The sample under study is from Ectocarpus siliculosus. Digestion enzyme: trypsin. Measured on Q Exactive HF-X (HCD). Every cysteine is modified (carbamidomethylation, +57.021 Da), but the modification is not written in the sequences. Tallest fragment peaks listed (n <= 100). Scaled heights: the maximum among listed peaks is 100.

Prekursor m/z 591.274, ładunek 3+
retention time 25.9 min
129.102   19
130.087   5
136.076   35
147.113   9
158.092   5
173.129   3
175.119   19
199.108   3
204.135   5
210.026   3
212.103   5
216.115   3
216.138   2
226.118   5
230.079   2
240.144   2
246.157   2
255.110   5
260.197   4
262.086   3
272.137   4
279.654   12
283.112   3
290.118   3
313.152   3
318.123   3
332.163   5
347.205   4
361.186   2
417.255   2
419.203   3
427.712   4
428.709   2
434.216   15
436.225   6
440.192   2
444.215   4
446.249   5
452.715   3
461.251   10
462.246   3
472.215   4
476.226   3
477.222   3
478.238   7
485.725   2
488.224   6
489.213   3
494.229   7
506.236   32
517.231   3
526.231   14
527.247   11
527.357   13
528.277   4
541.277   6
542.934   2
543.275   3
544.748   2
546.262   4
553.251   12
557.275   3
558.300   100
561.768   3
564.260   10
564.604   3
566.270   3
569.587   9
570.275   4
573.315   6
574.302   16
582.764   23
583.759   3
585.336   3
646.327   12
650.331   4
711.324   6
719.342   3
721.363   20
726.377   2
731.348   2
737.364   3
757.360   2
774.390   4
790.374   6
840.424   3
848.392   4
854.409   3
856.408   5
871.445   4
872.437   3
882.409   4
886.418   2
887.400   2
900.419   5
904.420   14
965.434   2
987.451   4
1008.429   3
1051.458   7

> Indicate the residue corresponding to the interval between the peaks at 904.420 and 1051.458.
Measured gap 147.038 versus residue mass 147.035: a match to methionine (M) with oxidation.

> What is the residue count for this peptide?
The peptide has 15 residues.

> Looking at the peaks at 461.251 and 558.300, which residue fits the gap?
The interval measures 97.049 and matches proline (P), residue mass 97.053.

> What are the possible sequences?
{"KGM[Oxidation]IQTDNM[Oxidation]YPNTAR": "99%"}

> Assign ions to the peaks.
175.119: y(1)
246.157: y(2)
347.205: y(3)
461.251: y(4)
558.300: y(5)
279.654: y(5) 2+
721.363: y(6)
361.186: y(6) 2+
446.249: b(4)
574.302: b(5)
790.374: b(7)
904.420: b(8)
452.715: b(8) 2+
1051.458: b(9)
526.231: b(9) 2+
158.092: y(1)-NH3
541.277: y(5)-NH3
711.324: y(12)-H2O 2+
557.275: b(5)-NH3
726.377: b(7)-CH4SO
840.424: b(8)-CH4SO
886.418: b(8)-H2O
887.400: b(8)-NH3
987.451: b(9)-CH4SO
517.231: b(9)-H2O 2+
212.103: int(PN)
230.079: int(DN)
262.086: int(NM[Oxidation])
313.152: int(PNT)
136.076: imm Y

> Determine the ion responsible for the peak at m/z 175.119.
You are looking at y(1) at m/z 175.119, which corresponds to the last residue (R), charge 1+.

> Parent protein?
Myo-inositol dehydrogenase myo-inositol dehydrogenase (Esi_0297_0006, D7FVN4), residues 332 to 346.

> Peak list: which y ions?
y1, y2, y3, y4, y5 and y6.